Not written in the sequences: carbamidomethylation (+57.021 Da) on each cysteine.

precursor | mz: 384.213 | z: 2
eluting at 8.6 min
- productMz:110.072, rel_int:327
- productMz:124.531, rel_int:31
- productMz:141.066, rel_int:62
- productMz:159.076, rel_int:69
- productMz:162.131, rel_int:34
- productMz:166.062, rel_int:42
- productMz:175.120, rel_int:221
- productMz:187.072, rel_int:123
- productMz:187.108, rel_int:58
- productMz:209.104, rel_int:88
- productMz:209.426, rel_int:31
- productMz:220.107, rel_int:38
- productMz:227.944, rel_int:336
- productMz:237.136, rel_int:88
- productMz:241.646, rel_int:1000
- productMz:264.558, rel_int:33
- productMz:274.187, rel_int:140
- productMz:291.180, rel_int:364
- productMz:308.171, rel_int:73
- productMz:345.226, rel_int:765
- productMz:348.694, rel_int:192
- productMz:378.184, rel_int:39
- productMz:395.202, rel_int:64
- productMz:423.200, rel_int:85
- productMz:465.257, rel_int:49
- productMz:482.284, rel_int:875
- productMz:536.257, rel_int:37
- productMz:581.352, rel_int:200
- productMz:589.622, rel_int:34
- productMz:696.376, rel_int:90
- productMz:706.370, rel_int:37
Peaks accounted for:
- 175.120: y1
- 274.187: y2
- 345.226: y3
- 482.284: y4
- 241.646: y4++
- 581.352: y5
- 291.180: y5++
- 696.376: y6
- 348.694: y6++
- 187.072: b2
- 423.200: b4
- 465.257: y4-NH3
- 159.076: a2
- 395.202: a4
- 209.104: int(HA)
- 237.136: int(VH)
- 308.171: int(VHA)
- 110.072: immonium H
Best hit: ADVHAVR - 99%
Modifications: none
Theoretical neutral mass: 766.4086 Da
Explained intensity: 86%
Bond coverage: 6 of 6
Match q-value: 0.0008
Specificity: one end was not made by the enzyme
Order taken from the database: none

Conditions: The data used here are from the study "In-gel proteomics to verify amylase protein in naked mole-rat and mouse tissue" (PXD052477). The study covers Mus musculus and Heterocephalus glaber. Recorded for this sample: extract: in-gel tryptic digest. Peptides were generated by digestion with trypsin. Tandem mass spectra were obtained on Orbitrap Exploris 480 by means of HCD fragmentation.